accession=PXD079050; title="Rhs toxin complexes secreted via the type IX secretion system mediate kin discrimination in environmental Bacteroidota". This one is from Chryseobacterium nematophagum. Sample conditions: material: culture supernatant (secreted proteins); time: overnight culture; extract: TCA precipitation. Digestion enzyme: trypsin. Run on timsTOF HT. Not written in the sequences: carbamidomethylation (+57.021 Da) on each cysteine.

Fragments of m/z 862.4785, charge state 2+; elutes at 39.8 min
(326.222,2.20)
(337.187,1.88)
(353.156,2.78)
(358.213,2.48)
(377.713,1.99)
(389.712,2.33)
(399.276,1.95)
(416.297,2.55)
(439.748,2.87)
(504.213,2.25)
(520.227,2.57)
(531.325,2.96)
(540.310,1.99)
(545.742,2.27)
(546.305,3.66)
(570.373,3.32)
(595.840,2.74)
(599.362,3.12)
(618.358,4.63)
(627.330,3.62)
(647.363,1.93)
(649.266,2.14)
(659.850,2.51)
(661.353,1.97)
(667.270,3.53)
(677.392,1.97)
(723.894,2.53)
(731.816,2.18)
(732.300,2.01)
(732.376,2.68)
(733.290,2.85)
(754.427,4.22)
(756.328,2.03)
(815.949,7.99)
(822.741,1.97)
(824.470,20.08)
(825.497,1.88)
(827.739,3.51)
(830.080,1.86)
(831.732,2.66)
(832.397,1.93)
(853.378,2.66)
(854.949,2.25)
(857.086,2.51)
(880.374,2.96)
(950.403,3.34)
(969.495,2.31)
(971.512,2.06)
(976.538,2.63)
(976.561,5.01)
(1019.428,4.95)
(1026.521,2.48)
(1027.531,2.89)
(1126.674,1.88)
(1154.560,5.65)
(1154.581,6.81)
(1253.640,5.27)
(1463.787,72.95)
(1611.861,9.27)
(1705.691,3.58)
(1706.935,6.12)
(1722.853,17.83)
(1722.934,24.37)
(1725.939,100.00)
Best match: LFPIVQGSTYSDLRK (0.99)
Modifications: none
Monoisotopic mass: 1722.9305 Da
Precursor error: +6.9 ppm
Matched intensity: 31%
Backbone bonds with an ion: 9 of 14
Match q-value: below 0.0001
Neutral mass: 1722.942 Da
Residues whose order the peaks leave open: L1-F2, S8-Y10, L13-K15
Marked peaks: 358.213 (b(3)), 399.276 (y(3)-NH3), 416.297 (y(3)), 531.325 (y(4)), 618.358 (y(5)), 627.330 (y(11)^2), 824.470 (b(8)-H2O), 969.495 (y(8)), 1026.521 (y(9)), 1027.531 (y(9)+i), 1154.581 (y(10)), 1253.640 (y(11)), 1463.787 (y(13))